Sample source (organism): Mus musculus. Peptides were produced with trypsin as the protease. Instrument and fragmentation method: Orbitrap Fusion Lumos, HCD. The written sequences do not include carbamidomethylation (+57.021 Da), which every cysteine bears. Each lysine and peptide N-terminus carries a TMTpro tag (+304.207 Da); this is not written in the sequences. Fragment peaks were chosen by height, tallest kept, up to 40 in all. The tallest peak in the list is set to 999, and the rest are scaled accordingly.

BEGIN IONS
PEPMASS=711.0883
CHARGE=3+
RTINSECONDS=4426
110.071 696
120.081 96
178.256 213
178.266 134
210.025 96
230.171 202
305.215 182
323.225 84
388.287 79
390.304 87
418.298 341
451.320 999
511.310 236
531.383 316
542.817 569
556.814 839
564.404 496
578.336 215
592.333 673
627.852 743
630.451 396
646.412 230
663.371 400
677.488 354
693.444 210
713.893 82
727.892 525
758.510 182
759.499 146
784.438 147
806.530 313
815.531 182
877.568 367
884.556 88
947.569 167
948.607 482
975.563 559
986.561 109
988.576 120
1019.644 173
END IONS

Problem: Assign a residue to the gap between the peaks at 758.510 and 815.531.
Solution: Gap 57.021: glycine (G), residue mass 57.021.

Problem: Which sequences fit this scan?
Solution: ILVQGCHAAAELIK (near certain)

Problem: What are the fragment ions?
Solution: immonium H (110.071) | tag ion (305.215) | a1 (390.304) | b1 (418.298) | y1 (451.320) | b2 (531.383) | b7^2+ (556.814) | y2 (564.404) | b8^2+ (592.333) | b9^2+ (627.852) | b3 (630.451) | b10^2+ (663.371) | y3 (677.488) | b11^2+ (727.892) | b4 (758.510) | b12^2+ (784.438) | y4 (806.530) | b5 (815.531) | y5 (877.568) | a6 (947.569) | y6 (948.607) | b6 (975.563) | y7 (1019.644)

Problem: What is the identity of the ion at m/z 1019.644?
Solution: Ion y7 is the peak at m/z 1019.644: the last 7 residues (AAAELIK), charge 1+.